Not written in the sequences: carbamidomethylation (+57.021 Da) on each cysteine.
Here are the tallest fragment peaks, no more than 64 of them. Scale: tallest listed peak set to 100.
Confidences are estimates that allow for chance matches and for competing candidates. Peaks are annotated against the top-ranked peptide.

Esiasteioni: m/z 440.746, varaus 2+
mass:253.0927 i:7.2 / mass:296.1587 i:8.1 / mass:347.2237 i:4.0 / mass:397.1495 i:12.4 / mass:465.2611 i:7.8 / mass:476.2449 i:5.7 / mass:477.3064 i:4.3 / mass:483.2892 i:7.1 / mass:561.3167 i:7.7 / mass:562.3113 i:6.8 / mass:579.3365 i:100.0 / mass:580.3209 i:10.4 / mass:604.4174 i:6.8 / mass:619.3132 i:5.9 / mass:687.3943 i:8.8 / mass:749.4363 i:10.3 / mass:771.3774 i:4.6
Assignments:
* 465.2611 = y(4)-17
* 562.3113 = y(5)-17
* 579.3365 = y(5)
* 749.4363 = y(7)
ID: MGIPAHVR [0.90]
Modifications: none
Monoisotopic mass: 879.4749 Da
Matched intensity: 57%
Bonds covered: 2 of 7
Observed mass: 879.477 Da
Stretches of unproven order: G2-I3, P4-R8

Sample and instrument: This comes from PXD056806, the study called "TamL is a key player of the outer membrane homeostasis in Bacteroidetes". The specimen is from Flavobacterium johnsoniae. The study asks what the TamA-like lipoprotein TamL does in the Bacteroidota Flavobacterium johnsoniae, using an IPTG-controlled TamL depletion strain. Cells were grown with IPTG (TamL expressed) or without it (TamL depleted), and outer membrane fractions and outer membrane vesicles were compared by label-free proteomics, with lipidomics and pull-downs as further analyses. Sample conditions: medium: CYE medium. Cleaved with trypsin. Instrument for these spectra: timsTOF Pro.